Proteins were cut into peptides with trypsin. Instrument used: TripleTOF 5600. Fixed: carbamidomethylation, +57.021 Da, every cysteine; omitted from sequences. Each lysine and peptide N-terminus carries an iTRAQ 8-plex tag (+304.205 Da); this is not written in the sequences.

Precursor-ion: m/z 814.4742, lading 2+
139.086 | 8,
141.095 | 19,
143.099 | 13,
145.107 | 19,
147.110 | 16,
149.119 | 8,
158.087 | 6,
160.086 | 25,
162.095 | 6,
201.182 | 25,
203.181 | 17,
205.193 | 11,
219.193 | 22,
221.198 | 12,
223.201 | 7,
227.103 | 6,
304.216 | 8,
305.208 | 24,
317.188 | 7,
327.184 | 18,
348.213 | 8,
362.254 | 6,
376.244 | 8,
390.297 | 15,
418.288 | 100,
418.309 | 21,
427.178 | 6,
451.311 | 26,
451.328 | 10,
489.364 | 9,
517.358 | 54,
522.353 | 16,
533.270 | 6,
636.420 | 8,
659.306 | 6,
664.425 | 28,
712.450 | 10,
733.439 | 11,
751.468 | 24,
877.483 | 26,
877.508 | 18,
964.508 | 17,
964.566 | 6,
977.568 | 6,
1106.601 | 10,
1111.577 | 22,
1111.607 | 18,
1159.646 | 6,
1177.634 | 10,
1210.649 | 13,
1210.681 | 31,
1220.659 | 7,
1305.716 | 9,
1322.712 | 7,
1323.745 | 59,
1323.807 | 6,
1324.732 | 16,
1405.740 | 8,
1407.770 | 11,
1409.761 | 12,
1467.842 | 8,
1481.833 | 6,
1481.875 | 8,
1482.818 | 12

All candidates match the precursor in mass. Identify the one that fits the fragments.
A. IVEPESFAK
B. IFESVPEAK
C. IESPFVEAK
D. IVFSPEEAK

IVFSPEEAK, candidate D. Totals of matched b and y ions: 7 for A, 6 for B, 6 for C and 12 for D.

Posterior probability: 99%
Explained peaks:
305.208,tag ion
390.297,a1+
418.288,b1+
427.178,PEEA internal
451.311,y1+
489.364,a2+
517.358,b2+
522.353,y2+
664.425,b3+
733.439,b4-H2O+
751.468,b4+
877.483,y5+
964.508,y6+
977.568,b6+
1106.601,b7+
1111.607,y7+
1159.646,b8-H2O+
1177.634,b8+
1210.649,y8+